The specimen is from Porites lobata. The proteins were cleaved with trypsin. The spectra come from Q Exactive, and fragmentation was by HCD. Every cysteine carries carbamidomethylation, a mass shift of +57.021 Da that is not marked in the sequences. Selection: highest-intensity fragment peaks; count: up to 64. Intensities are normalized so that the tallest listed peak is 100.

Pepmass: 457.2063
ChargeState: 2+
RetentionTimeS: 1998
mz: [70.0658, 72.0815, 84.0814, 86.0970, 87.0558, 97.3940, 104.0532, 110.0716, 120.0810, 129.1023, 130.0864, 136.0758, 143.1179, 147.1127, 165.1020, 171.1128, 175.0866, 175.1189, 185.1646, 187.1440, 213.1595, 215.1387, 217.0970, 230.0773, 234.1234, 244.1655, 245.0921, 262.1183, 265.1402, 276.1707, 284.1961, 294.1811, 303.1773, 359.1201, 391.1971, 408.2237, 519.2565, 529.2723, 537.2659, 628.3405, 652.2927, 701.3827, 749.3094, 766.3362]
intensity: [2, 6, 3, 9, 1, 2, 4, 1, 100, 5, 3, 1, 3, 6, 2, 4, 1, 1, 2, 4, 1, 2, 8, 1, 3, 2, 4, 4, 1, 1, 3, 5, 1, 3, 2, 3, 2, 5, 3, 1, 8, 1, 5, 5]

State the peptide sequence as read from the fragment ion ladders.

The precursor's neutral mass is 912.398 Da, given m/z 457.2063 and charge 2+.

The y series is read from the C-terminus and starts from water plus a proton (19.018):
y1 147.1127: +128.0949 = K
y2 294.1811: +147.0684 = F
y3 408.2237: +114.0426 = N
y4 537.2659: +129.0422 = E
y5 652.2927: +115.0268 = D
y6 766.3362: +114.0435 = N
From the last y ion to the whole peptide (MH+): 147.07 = F

So the match is FNDENFK, and its mass works out to 912.398 Da.

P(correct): 99%
Peaks accounted for: imm(F) 120.0810, y5 652.2927, y1 147.1127, y6 766.3362, y6-NH3 749.3094, y2 294.1811, y1-H2O 129.1023, b2-NH3 245.0921, b2 262.1183, y4 537.2659, imm(K-NH3) 84.0814, y3 408.2237, a2 234.1234, internal NDE 359.1201, y1-NH3 130.0864, y4-H2O 519.2565, y3-NH3 391.1971, internal ND 230.0773, imm(N) 87.0558, y2-H2O 276.1707